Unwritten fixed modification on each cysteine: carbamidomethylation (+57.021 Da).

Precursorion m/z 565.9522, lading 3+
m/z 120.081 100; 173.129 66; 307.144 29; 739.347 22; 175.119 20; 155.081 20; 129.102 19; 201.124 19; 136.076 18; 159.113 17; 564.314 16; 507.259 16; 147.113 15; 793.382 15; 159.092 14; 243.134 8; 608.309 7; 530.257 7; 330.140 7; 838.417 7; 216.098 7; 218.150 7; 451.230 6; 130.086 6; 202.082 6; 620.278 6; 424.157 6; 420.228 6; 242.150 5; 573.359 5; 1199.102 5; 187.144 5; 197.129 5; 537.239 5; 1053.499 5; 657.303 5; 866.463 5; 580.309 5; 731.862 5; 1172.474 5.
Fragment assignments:
* 129.102 = y1-18
* 130.086 = y1-17
* 147.113 = y1
* 173.129 = a2
* 201.124 = b2
* 307.144 = y2
* 330.140 = SNQ internal
* 420.228 = y3
* 507.259 = y4
* 530.257 = b5
* 608.309 = y5
* 739.347 = y6
* 838.417 = y7
* 1053.499 = y9
Call: SISNQISQVMTSLCK [secure, 99%]
Mods: only the fixed ones
Formula: C69H122N20O25S2
Share of listed intensity explained: 42%
Bonds covered: 10 of 14
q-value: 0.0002
Measured neutral mass: 1694.835 Da
Residues the ladder does not order: S1-I2, S3-Q5, S7-Q8

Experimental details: The protease used was trypsin. Instrument used: Q Exactive.